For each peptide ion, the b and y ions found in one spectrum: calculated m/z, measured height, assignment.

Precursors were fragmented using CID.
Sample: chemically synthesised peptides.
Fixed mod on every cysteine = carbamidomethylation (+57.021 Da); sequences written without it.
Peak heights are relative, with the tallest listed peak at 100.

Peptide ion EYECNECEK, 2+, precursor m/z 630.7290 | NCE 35
[276.155:18] = y2
[283.118:1] = y4 2+
[293.113:9] = b2
[340.139:1] = y5 2+
[420.155:19] = y6 2+
[422.156:9] = b3
[436.186:70] = y3
[484.676:76] = y7 2+
[565.229:60] = y4
[566.208:38] = y8 2+
[582.186:48] = b4
[679.272:100] = y5
[696.229:6] = b5
[825.272:5] = b6
[839.302:99] = y6
[968.345:49] = y7
[985.303:4] = b7
[1114.345:14] = b8
[1131.408:3] = y8

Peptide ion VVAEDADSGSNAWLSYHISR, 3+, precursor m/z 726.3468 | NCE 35
[262.151:1] = y2
[270.181:1] = b3
[338.182:1] = y5 2+
[375.235:1] = y3
[399.224:2] = b4
[438.240:1] = y7 2+
[512.294:2] = y4
[514.251:2] = b5
[585.288:3] = b6
[623.820:2] = y10 2+
[667.336:1] = y11 2+
[675.357:1] = y5
[700.315:2] = b7
[739.363:6] = y13 2+
[762.389:2] = y6
[796.876:11] = y14 2+
[832.395:8] = y15 2+
[875.473:1] = y7
[889.908:21] = y16 2+
[931.400:1] = b10
[954.430:11] = y17 2+
[958.445:1] = b18 2+
[989.948:100] = y18 2+
[1001.961:1] = b19 2+
[1039.482:2] = y19 2+
[1045.443:1] = b11
[1061.553:1] = y8
[1132.590:1] = y9
[1246.633:1] = y10
[1390.686:1] = y12
[1415.644:1] = b14
[1477.718:1] = y13

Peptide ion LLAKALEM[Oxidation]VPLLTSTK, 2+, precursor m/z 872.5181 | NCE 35
[248.160:1] = y2
[298.213:3] = b3
[335.193:9] = y3
[426.307:7] = b4
[436.240:15] = y4
[493.291:1] = b9 2+
[497.345:14] = b5
[503.286:6] = y9 2+
[549.324:11] = y5
[598.360:3] = b11 2+
[610.429:18] = b6
[624.349:3] = y11 2+
[662.408:6] = y6
[705.425:5] = b13 2+
[723.915:24] = y13 2+
[739.471:33] = b7
[759.434:100] = y14 2+
[759.461:100] = y7
[799.465:12] = b15 2+
[815.976:13] = y15 2+
[858.529:25] = y8
[886.507:7] = b8
[985.575:33] = b9
[1005.565:40] = y9
[1082.628:5] = b10
[1134.608:32] = y10
[1195.712:10] = b11
[1247.692:33] = y11
[1308.796:19] = b12
[1318.729:37] = y12
[1409.844:8] = b13
[1446.824:2] = y13
[1496.876:3] = b14
[1517.861:1] = y14
[1597.923:6] = b15

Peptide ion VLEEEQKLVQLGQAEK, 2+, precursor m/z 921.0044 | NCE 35
[276.155:1] = y2
[342.202:4] = b3
[347.193:13] = y3
[436.745:1] = y8 2+
[471.245:9] = b4
[475.251:10] = y4
[485.266:1] = b8 2+
[493.287:1] = y9 2+
[532.273:55] = y5
[557.335:6] = y10 2+
[598.830:10] = b10 2+
[600.288:14] = b5
[621.364:7] = y11 2+
[645.357:56] = y6
[655.372:4] = b11 2+
[683.882:3] = b12 2+
[685.886:2] = y12 2+
[728.346:29] = b6
[747.912:3] = b13 2+
[750.407:45] = y13 2+
[773.415:70] = y7
[783.430:14] = b14 2+
[814.928:49] = y14 2+
[847.952:17] = b15 2+
[856.441:32] = b7
[871.470:26] = y15 2+
[872.484:100] = y8
[969.525:60] = b8
[985.568:97] = y9
[1068.594:79] = b9
[1113.663:48] = y10
[1196.652:30] = b10
[1241.721:33] = y11
[1309.736:45] = b11
[1366.758:12] = b12
[1370.764:16] = y12
[1494.816:14] = b13
[1499.806:6] = y13
[1565.853:10] = b14
[1628.849:4] = y14
[1694.896:8] = b15

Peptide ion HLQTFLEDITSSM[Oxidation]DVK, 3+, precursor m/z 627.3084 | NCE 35
[181.108:1] = y3 2+
[246.181:5] = y2
[251.150:1] = b2
[254.625:1] = y4 2+
[298.141:1] = y5 2+
[314.166:3] = b5 2+
[361.208:6] = y3
[370.708:3] = b6 2+
[379.209:3] = b3
[392.181:9] = y7 2+
[435.229:8] = b7 2+
[448.723:7] = y8 2+
[480.257:7] = b4
[492.743:16] = b8 2+
[506.237:9] = y9 2+
[508.244:15] = y4
[549.285:60] = b9 2+
[570.758:10] = y10 2+
[595.276:42] = y5
[599.809:66] = b10 2+
[627.300:1] = y11 2+
[627.325:1] = b5
[643.325:3] = b11 2+
[682.308:50] = y6
[740.409:15] = b6
[751.358:9] = y13 2+
[760.359:6] = b13 2+
[783.355:100] = y7
[815.387:2] = y14 2+
[817.872:4] = b14 2+
[867.406:34] = b15 2+
[869.452:16] = b7
[896.439:7] = y8
[984.479:37] = b8
[1011.466:6] = y9
[1097.563:7] = b9
[1140.509:1] = y10
[1198.610:1] = b10
[1253.593:1] = y11
[1285.642:1] = b11
[1400.661:1] = y12

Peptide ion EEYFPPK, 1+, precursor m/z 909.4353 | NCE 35
[259.092:1] = b2
[341.218:100] = y3
[422.156:4] = b3
[488.287:15] = y4
[569.224:2] = b4
[651.350:23] = y5
[666.277:5] = b5
[763.330:4] = b6
[780.393:11] = y6